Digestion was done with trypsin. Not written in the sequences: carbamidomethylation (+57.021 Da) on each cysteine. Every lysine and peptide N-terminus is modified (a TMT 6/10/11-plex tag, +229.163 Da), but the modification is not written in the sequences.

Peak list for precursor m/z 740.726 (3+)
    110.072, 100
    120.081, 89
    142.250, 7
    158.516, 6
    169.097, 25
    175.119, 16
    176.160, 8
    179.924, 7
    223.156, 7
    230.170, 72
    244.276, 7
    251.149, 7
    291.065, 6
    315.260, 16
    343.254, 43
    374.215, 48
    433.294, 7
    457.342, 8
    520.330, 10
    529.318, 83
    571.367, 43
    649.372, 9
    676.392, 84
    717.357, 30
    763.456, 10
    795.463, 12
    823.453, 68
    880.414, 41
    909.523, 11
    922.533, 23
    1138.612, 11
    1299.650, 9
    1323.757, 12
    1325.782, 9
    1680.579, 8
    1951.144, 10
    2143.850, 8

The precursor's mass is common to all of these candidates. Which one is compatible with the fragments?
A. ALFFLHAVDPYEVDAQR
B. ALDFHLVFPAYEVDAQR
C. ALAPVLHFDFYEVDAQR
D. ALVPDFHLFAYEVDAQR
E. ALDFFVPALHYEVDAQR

The answer is E. Ion types: b and y; matched: 4 for A, 6 for B, 4 for C, 4 for D and 8 for E.

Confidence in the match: 95%
Fragment assignments:
imm H 110.072
imm F 120.081
b4 676.392
b3 529.318
tag ion 230.170
b5 823.453
y3 374.215
y7 880.414
y6 717.357
int(PA) 169.097
b6 922.533
y1 175.119
a5 795.463
int(LH-CO) 223.156
int(LH) 251.149